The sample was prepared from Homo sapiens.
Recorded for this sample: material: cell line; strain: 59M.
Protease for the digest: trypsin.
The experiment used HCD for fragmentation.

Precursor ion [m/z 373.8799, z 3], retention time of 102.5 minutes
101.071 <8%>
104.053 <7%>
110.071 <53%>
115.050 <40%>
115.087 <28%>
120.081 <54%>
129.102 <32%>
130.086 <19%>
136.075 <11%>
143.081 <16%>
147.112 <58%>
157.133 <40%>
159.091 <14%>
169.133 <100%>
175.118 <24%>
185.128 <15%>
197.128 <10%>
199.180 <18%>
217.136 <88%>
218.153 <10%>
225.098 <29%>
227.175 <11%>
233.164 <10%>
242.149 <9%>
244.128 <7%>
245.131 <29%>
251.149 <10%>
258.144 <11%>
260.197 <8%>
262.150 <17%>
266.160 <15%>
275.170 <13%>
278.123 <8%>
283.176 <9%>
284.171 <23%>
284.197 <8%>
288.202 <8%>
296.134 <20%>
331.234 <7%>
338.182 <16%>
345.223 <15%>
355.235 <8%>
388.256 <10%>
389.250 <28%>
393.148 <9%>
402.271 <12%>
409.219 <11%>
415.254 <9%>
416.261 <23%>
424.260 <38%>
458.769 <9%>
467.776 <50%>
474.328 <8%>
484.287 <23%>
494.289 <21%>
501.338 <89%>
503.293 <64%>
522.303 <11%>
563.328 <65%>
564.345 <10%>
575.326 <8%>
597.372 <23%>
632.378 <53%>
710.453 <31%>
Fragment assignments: H immonium 110.071, b1 115.050, y1-18 129.102, y1-17 130.086, y1 147.112, y2-18 266.160, internal ASH-18 278.123, y7^3 283.176, y2 284.171, internal ASH 296.134, internal SHL 338.182, internal ASHL 409.219, y7-18^2 415.254, y7^2 424.260, y8-18^2 458.769, y8^2 467.776, y4 484.287, y9-18^2 494.289, y9^2 503.293, y5 597.372, y6 710.453
Call: (+43.01)-AASHLLSIHK, firm
Theoretical neutral mass: 1118.6196 Da | Precursor error: -1.6 ppm | Bond coverage: 8 of 9 | Protein match: Gem-associated protein 5 (GEMIN5, Q8TEQ6) | Protein positions: 981-990 | Measured neutral mass: 1118.618 Da | Residues the ladder does not order: S7-I8